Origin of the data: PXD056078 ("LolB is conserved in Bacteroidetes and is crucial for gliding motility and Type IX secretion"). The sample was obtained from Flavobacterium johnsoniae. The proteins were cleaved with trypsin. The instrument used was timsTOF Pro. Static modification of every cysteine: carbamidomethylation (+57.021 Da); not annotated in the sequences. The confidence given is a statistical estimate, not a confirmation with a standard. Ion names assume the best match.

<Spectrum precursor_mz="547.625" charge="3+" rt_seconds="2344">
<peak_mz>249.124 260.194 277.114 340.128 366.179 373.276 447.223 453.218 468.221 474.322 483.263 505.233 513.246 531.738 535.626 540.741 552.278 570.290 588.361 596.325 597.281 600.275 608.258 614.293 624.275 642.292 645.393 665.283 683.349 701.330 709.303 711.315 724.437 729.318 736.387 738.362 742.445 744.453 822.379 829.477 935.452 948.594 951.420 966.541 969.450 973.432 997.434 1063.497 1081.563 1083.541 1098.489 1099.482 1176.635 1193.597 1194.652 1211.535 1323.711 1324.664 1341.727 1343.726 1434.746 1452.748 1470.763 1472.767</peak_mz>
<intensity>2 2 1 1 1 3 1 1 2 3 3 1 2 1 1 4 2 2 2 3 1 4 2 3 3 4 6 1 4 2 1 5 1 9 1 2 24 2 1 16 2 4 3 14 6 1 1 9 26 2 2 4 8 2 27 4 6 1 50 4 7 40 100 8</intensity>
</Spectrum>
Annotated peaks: 1470.763 is y13; 1341.727 is y12; 1452.748 is y13-H2O; 1194.652 is y11; 1081.563 is y10; 742.445 is y7; 829.477 is y8; 966.541 is y9; 1176.635 is y11-H2O; 645.393 is y6; 1323.711 is y12-H2O; 373.276 is y3; 474.322 is y4; 260.194 is y2; 588.361 is y5; 513.246 is int FLDH; 366.179 is int LDH; 447.223 is b4; 1324.664 is y12-NH3; 724.437 is y7-H2O
Suggested sequence: GIEFLDHSPGNTLIK (confident, 99%)
Modifications: none
Chemical formula: C74H117N19O23
Calculated monoisotopic mass: 1639.8570 Da
Bond coverage: 12 of 14
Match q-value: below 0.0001
Protein match: Kdo domain containing protein (SAMN05444388_105263, A0A1M5P7I4)
Protein positions: 150-164
Precursor neutral mass: 1639.853 Da